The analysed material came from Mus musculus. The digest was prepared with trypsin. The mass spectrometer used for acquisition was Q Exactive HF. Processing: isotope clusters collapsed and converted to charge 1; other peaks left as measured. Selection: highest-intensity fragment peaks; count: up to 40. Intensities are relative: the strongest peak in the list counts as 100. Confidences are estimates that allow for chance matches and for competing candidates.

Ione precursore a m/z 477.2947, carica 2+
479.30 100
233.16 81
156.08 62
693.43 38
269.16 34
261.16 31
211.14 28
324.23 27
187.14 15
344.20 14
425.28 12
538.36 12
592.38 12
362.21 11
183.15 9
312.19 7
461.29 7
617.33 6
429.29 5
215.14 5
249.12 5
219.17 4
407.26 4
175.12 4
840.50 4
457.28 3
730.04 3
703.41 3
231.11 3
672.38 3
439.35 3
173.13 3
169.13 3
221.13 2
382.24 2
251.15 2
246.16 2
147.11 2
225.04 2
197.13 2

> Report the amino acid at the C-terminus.
That is histidine (H).

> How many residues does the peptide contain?
Number of residues: 8.

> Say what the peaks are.
y1+ +H at 156.08, y2+ +L at 269.16, y3+ +L at 382.24, y4+ +P at 479.30, y5+ +L at 592.38, y6+ +T at 693.43, y7+ +F at 840.50, b2+ +LF at 261.16, b3+ +T at 362.21, y2-H2O+ at 251.15, y4-H2O+ at 461.29, b3-H2O+ at 344.20, b4-H2O+ at 457.28, a2+ at 233.16, internal-LP-CO at 183.15, internal-TL-CO at 187.14, internal-TL-H2O at 197.13, internal-LP at 211.14, internal-TL at 215.14, internal-FT-CO at 221.13, internal-FT-H2O at 231.11, internal-FT at 249.12, internal-TLP at 312.19, internal-LPL at 324.23, internal-TLPL at 425.28

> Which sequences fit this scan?
- LFTLPLLH (confident)